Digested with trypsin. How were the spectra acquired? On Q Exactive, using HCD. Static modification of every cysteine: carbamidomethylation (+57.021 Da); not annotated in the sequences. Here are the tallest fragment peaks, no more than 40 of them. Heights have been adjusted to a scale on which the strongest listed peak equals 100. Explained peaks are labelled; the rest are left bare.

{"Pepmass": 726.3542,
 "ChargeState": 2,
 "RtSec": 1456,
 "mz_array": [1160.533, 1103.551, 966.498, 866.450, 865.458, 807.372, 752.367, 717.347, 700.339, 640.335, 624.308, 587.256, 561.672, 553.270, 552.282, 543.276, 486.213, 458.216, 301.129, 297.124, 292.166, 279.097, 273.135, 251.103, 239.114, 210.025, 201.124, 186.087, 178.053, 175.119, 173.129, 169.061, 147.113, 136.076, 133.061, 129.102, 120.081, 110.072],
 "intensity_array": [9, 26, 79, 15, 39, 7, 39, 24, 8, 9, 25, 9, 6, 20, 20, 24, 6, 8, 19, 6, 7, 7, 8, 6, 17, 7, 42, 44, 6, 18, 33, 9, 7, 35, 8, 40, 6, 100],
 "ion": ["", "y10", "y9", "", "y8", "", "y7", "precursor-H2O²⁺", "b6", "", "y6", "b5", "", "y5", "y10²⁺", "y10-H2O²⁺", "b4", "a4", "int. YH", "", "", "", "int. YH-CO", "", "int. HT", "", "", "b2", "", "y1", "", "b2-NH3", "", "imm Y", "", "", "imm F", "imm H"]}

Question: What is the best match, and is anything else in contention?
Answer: GQYHTLQAGFSSR [very high, 99%]

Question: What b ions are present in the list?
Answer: b2, b4, b5 and b6.

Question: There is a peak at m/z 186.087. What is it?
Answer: That peak, m/z 186.087, is b2: the first 2 residues (GQ), charge 1+.

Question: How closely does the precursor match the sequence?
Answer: The deviation from the calculated m/z of 726.3549 is -1.0 ppm.

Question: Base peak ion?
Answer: The signal at m/z 110.072 corresponds to imm H, namely the immonium ion of histidine.